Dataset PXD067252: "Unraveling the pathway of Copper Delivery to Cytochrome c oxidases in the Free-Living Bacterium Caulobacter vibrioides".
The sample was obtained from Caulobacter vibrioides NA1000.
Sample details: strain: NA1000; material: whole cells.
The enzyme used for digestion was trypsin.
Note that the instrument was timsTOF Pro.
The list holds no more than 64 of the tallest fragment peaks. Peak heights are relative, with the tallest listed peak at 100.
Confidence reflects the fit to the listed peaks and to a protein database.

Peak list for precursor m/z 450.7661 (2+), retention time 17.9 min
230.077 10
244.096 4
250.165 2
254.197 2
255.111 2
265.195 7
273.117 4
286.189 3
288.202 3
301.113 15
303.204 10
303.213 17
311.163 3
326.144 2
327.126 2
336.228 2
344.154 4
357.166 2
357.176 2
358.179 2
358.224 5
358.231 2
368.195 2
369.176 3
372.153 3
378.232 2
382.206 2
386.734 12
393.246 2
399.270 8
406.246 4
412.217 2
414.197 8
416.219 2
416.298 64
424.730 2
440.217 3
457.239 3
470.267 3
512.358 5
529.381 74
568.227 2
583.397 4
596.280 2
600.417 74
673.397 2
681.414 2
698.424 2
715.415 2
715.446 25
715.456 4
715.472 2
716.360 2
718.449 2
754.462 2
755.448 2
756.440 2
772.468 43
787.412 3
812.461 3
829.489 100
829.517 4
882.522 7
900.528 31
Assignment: AGGDALLKR
Conf.: firm, 99%
PTMs: none
Formula: C38H69N13O12
Theoretical neutral mass: 899.5189 Da
Error: -1.4 ppm
Explained intensity: 83%
Source protein: Uroporphyrinogen decarboxylase (hemE, B8GW41)
Order taken from the database: K8-R9
Labelled peaks: 303.213 y2 +KR, 416.298 y3 +L, 529.381 y4 +L, 265.195 y4++, 600.417 y5 +A, 715.446 y6 +D, 358.224 y6++, 772.468 y7 +G, 386.734 y7++, 829.489 y8 +G, 301.113 b4, 372.153 b5 +A, 286.189 y2-NH3, 399.270 y3-NH3, 512.358 y4-NH3, 583.397 y5-NH3, 698.424 y6-NH3, 754.462 y7-H2O, 755.448 y7-NH3, 812.461 y8-NH3, 406.246 y8-H2O++, 273.117 a4, 344.154 a5, 900.528 precursor, 230.077 internal-GGD, 357.176 internal-GDAL